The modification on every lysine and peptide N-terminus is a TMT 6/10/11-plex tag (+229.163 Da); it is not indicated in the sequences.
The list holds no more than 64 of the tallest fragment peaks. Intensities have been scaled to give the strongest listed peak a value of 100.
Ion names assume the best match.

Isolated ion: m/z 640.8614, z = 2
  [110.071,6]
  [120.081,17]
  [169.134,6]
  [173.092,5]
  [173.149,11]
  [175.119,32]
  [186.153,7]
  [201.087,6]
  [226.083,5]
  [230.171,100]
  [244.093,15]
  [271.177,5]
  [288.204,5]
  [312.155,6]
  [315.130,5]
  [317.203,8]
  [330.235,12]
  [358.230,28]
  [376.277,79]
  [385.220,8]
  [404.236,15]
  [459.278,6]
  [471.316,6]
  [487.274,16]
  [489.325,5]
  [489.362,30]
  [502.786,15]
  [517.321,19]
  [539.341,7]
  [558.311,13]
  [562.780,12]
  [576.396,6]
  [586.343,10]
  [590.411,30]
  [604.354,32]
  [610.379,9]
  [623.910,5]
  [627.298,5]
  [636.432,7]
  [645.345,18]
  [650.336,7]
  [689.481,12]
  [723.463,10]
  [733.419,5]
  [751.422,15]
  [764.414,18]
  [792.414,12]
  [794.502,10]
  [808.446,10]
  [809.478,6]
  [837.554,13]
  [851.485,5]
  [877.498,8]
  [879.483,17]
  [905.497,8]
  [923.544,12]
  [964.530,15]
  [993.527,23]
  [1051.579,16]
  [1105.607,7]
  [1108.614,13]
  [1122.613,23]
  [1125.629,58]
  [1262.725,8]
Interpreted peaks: 175.119 -> y(1) +R, 288.204 -> y(2) +I, 764.414 -> y(6), 877.498 -> y(7) +I, 964.530 -> y(8) +S, 317.203 -> b(1) +S, 404.236 -> b(2) +S, 517.321 -> b(3) +I, 604.354 -> b(4) +S, 751.422 -> b(5) +F, 879.483 -> b(6) +Q, 993.527 -> b(7) +N, 271.177 -> y(2)-NH3, 385.220 -> y(3)-NH3, 586.343 -> b(4)-H2O, 733.419 -> b(5)-H2O, 489.325 -> a(3), 851.485 -> a(6), 120.081 -> Imm-F, 230.171 -> intact tag
Peptide matches:
1) SSISFQNIR: near certain, 99%
Mods: only the fixed ones; Formula: C53[13C]4H94N15[15N]O17; Calculated mass: 1279.7087 Da; Error: -0.4 ppm; Bonds covered: 8 of 8; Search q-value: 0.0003; Measured neutral mass: 1279.708 Da

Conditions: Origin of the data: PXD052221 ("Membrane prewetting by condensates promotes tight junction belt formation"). Organism: Canis lupus familiaris. Sample conditions: strain: MDCK-II. Proteins were digested with trypsin. Data acquired on Orbitrap Fusion Lumos.